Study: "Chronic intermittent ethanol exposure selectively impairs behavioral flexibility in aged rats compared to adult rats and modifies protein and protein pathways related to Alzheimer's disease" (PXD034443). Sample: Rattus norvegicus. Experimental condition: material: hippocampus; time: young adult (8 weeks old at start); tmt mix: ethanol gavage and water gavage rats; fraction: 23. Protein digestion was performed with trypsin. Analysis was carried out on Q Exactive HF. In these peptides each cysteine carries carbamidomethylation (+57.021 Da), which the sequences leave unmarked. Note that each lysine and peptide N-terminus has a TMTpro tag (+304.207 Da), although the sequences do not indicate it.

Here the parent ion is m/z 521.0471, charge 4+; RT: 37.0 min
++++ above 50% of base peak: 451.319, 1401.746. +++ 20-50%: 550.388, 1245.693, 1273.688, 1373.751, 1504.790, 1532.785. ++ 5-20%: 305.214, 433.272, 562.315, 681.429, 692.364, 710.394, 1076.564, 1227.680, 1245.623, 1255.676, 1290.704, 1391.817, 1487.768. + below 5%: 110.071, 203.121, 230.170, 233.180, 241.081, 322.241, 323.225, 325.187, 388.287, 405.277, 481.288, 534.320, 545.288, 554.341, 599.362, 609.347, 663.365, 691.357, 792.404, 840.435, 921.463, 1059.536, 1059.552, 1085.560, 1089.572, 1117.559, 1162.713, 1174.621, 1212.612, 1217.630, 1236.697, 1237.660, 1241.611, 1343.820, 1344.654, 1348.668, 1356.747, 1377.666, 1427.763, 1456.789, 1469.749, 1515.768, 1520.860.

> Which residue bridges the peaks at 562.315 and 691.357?
A gap of 129.042 fits glutamate (E), residue mass 129.043.

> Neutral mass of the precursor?
2080.159 Da, found by subtracting 1.00728 from the m/z and multiplying the difference by 4.

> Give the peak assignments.
* 305.214 = whole tag
* 325.187 = int(PVQ)
* 405.277 = a1
* 433.272 = b1
* 451.319 = y1
* 481.288 = int(QRPV)
* 534.320 = a2
* 545.288 = b2-NH3
* 550.388 = y2
* 562.315 = b2
* 663.365 = a3
* 681.429 = y3
* 691.357 = b3
* 692.364 = b9-NH3++
* 792.404 = b4
* 1059.536 = b6-NH3
* 1076.564 = b6

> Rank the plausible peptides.
QEETQRPVQMVK
Certainty: 0.99
Competing matches: none

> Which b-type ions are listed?
b1, b2, b3, b4 and b6.

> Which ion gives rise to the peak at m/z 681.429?
m/z: 681.429 | Ion: y3 | Description: the last 3 residues (MVK), charge 1+

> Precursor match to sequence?
The theoretical m/z is 521.0472, which gives an error of -0.1 ppm.